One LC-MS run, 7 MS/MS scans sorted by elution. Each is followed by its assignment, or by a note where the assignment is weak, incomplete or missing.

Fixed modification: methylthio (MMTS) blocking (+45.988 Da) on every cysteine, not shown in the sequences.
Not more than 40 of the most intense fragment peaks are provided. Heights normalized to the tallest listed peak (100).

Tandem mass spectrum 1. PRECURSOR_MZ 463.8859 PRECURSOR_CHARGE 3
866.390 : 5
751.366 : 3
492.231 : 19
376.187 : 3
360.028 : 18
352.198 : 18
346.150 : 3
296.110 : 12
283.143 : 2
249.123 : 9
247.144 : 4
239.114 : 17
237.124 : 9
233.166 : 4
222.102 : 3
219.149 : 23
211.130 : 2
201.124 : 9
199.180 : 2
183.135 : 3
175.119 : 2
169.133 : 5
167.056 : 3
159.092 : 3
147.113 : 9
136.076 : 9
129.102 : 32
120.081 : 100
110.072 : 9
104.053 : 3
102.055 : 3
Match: FVEFDMKPVCK at M+1 (prob. 99%)
Share of listed intensity explained: 62%
Annotated peaks: 120.081 imm. F; 129.102 y1-H2O; 219.149 a2; 492.231 y4; 296.110 y2; 147.113 y1; 866.390 y7; 247.144 b2; 751.366 y6; 376.187 b3; 102.055 imm. E; 104.053 imm. M

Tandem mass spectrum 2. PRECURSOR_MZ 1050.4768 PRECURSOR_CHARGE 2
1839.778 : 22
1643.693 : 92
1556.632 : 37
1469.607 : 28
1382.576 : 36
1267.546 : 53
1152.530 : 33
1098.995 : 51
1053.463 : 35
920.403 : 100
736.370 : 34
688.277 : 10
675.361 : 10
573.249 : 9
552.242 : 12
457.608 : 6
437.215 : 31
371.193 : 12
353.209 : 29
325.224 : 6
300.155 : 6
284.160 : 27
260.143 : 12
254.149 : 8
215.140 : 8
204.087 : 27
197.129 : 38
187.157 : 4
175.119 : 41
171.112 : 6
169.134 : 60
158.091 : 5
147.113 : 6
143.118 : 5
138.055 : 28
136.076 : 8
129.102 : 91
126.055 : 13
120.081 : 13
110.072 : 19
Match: MKPVSSSN(deam)DVAMDALDFDR at M+1 (prob. 90%)
Share of listed intensity explained: 70%
Annotated peaks: 920.403 y17++; 1643.693 y15; 169.134 internal PV-CO; 1267.546 y11; 175.119 y1; 197.129 internal PV; 1556.632 y14; 1382.576 y12; 1053.463 y9; 736.370 y6; 1152.530 y10; 437.215 y3; 1469.607 y13; 284.160 internal PVS; 1839.778 y17; 120.081 imm. F; 260.143 b2; 371.193 internal PVSS; 552.242 y4; 573.249 internal PVSSSN(deam); 300.155 internal DAL; 325.224 internal KPV; 171.112 internal VA; 158.091 y1-NH3; 143.118 internal VA-CO

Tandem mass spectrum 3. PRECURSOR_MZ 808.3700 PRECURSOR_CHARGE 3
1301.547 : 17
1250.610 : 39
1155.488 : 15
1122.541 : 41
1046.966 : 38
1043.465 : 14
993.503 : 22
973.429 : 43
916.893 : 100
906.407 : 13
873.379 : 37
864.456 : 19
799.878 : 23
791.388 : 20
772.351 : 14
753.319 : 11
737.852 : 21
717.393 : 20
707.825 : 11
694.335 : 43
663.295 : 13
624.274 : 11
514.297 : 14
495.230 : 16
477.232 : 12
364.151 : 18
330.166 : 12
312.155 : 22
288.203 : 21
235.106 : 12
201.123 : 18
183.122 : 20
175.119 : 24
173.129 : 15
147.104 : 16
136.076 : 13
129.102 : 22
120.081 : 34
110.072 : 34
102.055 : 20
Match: LSEFLSSDEIEEHDKCPELR at M+1 (prob. 99%)
Share of listed intensity explained: 62%; Organism: Gallus gallus
Annotated peaks: 916.893 y15++; 973.429 y16++; 1046.966 y17++; 873.379 y14++; 120.081 imm. F; 110.072 imm. H; 175.119 y1; 312.155 b3-H2O; 288.203 y2; 791.388 y6; 102.055 imm. E; 364.151 internal SEF; 201.123 b2; 1301.547 y10; 173.129 a2; 1155.488 y9-NH3; 772.351 y12++; 514.297 y4; 1043.465 y8; 663.295 y5; 906.407 y7; 330.166 b3; 477.232 b4; 707.825 y11++

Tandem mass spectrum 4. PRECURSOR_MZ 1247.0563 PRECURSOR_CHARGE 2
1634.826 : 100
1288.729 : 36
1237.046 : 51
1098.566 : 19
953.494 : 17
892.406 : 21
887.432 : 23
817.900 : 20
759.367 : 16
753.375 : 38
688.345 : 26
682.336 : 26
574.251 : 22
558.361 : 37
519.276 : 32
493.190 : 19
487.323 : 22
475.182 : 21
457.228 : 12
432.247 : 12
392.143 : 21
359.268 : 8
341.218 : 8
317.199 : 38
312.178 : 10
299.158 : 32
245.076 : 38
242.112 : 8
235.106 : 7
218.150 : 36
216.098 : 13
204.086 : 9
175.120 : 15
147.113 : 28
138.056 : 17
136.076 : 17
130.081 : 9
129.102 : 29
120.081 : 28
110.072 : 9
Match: DEFTNTCPGDKEIEIAYSDVAK at M+2 (prob. 98%)
Share of listed intensity explained: 56%; Organism: Gallus gallus
Annotated peaks: 1634.826 y15; 1237.046 parent-H2O++; 753.375 y7; 245.076 b2; 218.150 y2; 519.276 y5; 129.102 y1-H2O; 147.113 y1; 120.081 imm. F; 682.336 y6; 392.143 b3; 892.406 y16++; 475.182 b4-H2O; 493.190 b4; 136.076 imm. Y; 216.098 internal TN; 432.247 y4; 235.106 internal AY

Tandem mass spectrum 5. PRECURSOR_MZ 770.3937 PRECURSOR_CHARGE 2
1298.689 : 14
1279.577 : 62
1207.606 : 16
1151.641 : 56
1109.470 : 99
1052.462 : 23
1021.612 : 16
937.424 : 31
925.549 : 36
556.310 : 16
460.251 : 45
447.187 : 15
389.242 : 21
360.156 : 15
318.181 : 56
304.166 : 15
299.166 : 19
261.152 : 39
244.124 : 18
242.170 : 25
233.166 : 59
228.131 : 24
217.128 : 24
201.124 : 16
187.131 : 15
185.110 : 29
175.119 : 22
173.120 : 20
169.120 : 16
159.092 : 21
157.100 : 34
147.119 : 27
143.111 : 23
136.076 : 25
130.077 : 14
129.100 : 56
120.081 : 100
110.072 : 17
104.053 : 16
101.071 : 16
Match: SPFDLELYNEALK at M+1 (prob. 30%)
Annotated peaks: 120.081 imm. F; 1279.577 b11; 157.100 a2; 136.076 imm. Y; 556.310 y5-H2O; 1207.606 y10; 304.166 a3; 447.187 b4; 360.156 internal PFD

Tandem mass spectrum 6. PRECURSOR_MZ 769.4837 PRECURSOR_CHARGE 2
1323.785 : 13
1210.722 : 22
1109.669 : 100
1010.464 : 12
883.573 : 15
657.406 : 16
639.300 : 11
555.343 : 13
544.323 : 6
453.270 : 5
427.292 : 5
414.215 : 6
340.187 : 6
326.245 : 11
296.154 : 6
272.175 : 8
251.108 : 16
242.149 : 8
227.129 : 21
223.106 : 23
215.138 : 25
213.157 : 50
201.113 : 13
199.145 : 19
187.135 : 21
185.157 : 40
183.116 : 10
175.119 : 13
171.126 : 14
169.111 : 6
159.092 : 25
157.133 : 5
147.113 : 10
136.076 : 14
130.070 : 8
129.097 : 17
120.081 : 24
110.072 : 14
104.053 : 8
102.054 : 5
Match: VLLTPELLLQLQR at M+2 (prob. 99%)
Share of listed intensity explained: 42%; Organism: Gallus gallus
Annotated peaks: 1109.669 y9; 213.157 b2; 1210.722 y10; 657.406 y5; 883.573 y7; 175.119 y1; 1323.785 y11; 555.343 y9++; 326.245 b3; 544.323 y4; 340.187 internal PEL; 102.054 imm. E; 427.292 b4; 453.270 internal PELL

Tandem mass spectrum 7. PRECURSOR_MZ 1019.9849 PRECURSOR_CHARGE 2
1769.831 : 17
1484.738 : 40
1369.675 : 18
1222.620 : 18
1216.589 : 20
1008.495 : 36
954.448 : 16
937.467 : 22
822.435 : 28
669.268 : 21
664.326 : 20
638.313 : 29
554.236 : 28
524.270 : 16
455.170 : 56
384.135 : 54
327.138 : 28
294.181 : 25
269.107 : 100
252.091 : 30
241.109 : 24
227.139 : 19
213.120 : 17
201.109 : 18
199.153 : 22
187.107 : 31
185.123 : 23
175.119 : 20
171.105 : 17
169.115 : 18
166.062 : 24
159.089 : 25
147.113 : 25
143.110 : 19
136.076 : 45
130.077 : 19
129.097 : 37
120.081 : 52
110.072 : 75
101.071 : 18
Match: MHDAVDFTLADAINTEFK at M+1 (prob. 99%)
Share of listed intensity explained: 58%; Organism: Gallus gallus
Annotated peaks: 269.107 b2; 110.072 imm. H; 455.170 b4; 384.135 b3; 120.081 imm. F; 1484.738 y13; 1008.495 y9; 638.313 y5; 822.435 y7; 554.236 b5; 147.113 y1; 294.181 y2; 241.109 a2; 937.467 y8; 669.268 b6; 1222.620 y11; 1369.675 y12; 1769.831 y16; 524.270 y4

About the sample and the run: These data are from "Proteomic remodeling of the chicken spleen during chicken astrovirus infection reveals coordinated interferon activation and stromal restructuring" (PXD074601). Origin (species): Gallus gallus. Sample details: strain: specific-pathogen-free White Leghorn; material: spleen; time: 4 days post-infection. The proteins underwent trypsin digestion. Mass spectrometer: Q Exactive.